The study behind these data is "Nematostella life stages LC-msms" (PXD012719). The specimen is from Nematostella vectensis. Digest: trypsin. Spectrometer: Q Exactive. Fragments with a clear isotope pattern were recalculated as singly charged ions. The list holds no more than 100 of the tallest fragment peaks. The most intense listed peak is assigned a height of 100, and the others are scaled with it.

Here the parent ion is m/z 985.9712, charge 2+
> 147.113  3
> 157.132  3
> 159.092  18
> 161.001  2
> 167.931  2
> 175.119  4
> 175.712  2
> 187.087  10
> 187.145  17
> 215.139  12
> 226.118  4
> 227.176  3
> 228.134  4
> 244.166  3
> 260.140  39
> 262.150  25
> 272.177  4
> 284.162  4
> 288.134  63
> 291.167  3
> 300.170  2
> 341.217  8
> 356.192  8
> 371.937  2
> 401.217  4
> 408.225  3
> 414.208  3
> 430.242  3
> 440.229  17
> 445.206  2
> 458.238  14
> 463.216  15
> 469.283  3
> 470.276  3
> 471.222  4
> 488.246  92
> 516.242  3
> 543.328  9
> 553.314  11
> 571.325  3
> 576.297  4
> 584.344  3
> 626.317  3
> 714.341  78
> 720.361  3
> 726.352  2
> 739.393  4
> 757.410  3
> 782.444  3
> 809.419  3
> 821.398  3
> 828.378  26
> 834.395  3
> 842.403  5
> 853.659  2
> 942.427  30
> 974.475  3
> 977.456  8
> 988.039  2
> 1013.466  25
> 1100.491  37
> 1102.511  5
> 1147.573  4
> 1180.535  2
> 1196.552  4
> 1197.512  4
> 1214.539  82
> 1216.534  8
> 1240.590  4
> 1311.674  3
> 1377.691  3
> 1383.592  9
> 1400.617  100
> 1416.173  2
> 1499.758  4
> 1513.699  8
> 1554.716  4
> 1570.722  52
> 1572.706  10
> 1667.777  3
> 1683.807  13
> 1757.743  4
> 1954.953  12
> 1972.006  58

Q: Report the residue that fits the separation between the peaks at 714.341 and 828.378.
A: For a gap of 114.037, the match is asparagine (N), with residue mass 114.043.

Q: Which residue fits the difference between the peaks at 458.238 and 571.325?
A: The match is leucine or isoleucine (L/I): gap 113.087, residue mass 113.084.

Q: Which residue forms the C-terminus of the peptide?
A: Arginine, R.

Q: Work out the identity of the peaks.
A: y1 +R at 175.119, y2 +S at 262.150, y4 +PE at 488.246, y6 +PE at 714.341, y7 +N at 828.378, y8 +N at 942.427, y9 +A at 1013.466, y10 +S at 1100.491, y11 +N at 1214.539, y12 +W at 1400.617, y13 +L at 1513.699, y14 +G at 1570.722, y15 +L at 1683.807, y15(2+) at 842.403, b2 +TW at 288.134, b3 +L at 401.217, b4 +G at 458.238, b5 +L at 571.325, y4-17 at 471.222, y11-17 at 1197.512, y12-17 at 1383.592, b4-18 at 440.229, b5-18 at 553.314, b6-18 at 739.393, a2 at 260.140, a4 at 430.242, a5 at 543.328, parent-17(2+) at 977.456, internal WL-28 at 272.177, internal WL at 300.170, internal WLGL at 470.276, immonium W at 159.092

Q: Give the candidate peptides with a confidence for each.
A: TWLGLWNSANNPEPESR
Posterior probability: 99%